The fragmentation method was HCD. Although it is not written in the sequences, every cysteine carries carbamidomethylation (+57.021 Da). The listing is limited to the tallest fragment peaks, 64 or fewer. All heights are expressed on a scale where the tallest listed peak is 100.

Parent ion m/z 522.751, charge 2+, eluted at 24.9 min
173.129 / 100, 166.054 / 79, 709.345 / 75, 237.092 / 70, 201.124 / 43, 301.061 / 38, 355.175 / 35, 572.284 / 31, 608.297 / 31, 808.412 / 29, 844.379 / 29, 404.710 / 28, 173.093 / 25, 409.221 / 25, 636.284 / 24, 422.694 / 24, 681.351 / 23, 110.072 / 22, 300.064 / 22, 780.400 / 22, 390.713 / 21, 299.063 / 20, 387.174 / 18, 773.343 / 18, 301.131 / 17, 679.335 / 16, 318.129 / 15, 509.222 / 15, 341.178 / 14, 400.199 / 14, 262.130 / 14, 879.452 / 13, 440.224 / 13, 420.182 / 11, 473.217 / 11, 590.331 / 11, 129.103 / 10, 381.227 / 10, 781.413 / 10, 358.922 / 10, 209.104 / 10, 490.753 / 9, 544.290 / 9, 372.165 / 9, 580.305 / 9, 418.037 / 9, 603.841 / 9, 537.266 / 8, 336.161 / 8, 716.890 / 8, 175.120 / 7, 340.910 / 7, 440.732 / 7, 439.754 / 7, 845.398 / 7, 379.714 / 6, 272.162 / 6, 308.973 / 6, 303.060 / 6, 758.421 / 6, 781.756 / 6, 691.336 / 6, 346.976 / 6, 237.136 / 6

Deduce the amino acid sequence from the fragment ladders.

The precursor, m/z 522.751 with charge state 2+, has neutral mass 1043.487 Da.

Reading the y ions from the C-terminus, with water plus a proton (19.018) as the start:
y1 166.054: +147.036 = M(+15.99)
y2 237.092: +71.038 = A
y3 336.161: +99.069 = V
y4 473.217: +137.056 = H
y5 636.284: +163.067 = Y
y6 773.343: +137.059 = H
y7 844.379: +71.036 = A
Taking the last y ion from MH+ leaves 200.12 = a mass that would fit L/I + S, or T + V

b ladder as read from the N-terminus, with a proton (1.007) as the base:
b2 201.124: +200.117 = a mass that would fit L/I + S, or T + V
b3 272.162: +71.038 = A
b4 409.221: +137.059 = H
b5 572.284: +163.063 = Y
b6 709.345: +137.061 = H
b7 808.412: +99.067 = V
b8 879.452: +71.040 = A
What remains between the final b ion and the whole peptide (MH+, less water)? 147.03 = M(+15.99)

From these steps alone: <gap 200.117>AHYHVAM[Oxidation].

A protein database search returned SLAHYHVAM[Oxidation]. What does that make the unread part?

200.117 Da is SL, whose residues add up to 200.116.
Total: 1043.486 Da calculated, 1043.487 Da from the precursor.

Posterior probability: 0.99
Fragment ions:
- y(1), 166.054
- y(2), 237.092
- y(3), 336.161
- y(4), 473.217
- y(5), 636.284
- y(6), 773.343
- y(6)^2, 387.174
- y(7), 844.379
- y(7)^2, 422.694
- b(2), 201.124
- b(3), 272.162
- b(4), 409.221
- b(5), 572.284
- b(6), 709.345
- b(6)^2, 355.175
- b(7), 808.412
- b(7)^2, 404.710
- b(8), 879.452
- b(8)^2, 440.224
- y(2)-CH4SO, 173.093
- b(6)-H2O, 691.336
- a(2), 173.129
- a(4), 381.227
- a(5), 544.290
- a(6), 681.351
- p-CH4SO^2, 490.753
- int. AH, 209.104
- int. HV, 237.136
- int. HY, 301.131
- int. AHY, 372.165
- int. YHV, 400.199
- Imm-H, 110.072